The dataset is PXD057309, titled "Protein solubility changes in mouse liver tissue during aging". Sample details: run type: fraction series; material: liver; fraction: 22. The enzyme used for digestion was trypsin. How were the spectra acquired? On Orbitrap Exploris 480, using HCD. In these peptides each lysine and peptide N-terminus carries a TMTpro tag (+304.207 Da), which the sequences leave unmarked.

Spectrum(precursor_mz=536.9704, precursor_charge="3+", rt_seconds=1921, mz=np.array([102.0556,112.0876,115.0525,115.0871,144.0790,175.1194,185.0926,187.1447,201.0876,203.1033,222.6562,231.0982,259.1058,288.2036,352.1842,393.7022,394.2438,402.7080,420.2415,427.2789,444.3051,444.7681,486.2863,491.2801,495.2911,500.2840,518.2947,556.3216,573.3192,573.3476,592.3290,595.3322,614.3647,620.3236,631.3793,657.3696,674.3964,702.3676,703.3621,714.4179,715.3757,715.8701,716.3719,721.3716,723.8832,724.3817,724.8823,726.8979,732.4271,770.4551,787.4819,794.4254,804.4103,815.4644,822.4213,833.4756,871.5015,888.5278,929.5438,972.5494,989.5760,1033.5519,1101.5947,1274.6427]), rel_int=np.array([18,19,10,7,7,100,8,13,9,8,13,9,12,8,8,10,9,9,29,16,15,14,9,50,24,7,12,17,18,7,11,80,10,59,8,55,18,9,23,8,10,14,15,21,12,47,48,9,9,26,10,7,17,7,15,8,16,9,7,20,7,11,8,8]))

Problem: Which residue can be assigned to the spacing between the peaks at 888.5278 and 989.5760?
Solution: That is a gap of 101.0482, so it matches threonine (T) (residue mass 101.0477).

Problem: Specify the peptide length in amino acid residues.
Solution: It has 11 residues.

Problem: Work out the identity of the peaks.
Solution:
y1 +R	175.1194
y3 +LR	444.3051
y3^2+	222.6562
y4 +E	573.3476
y5 +T	674.3964
y6 +L	787.4819
y6^2+	394.2438
y7 +T	888.5278
y7^2+	444.7681
y8 +T	989.5760
y8^2+	495.2911
y10^2+ +AE	595.3322
b1 +D	420.2415
b2 +A	491.2801
b3 +E	620.3236
b4 +T	721.3716
b5 +T	822.4213
y3-NH3	427.2789
y4-NH3	556.3216
y5-NH3	657.3696
y6-NH3	770.4551
y7-NH3	871.5015
y8-NH3	972.5494
y8-H2O^2+	486.2863
y9-NH3	1101.5947
b4-H2O	703.3621
b5-H2O	804.4103
a3	592.3290
a5	794.4254
int(TT-H2O)	185.0926
int(AE)	201.0876
int(TT)	203.1033
int(ET)	231.0982
int(TELR)	500.2840
immonium E	102.0556
immonium R-NH3	112.0876

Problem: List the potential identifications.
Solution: DAETTLTELRR
Match probability: 0.99

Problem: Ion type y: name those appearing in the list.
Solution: y1, y3, y4, y5, y6, y7, y8 and y10.

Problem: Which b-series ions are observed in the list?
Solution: b1, b2, b3, b4 and b5.

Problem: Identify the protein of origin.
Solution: Keratin, type I cytoskeletal 18 (Krt18, P05784), residues 284 to 294.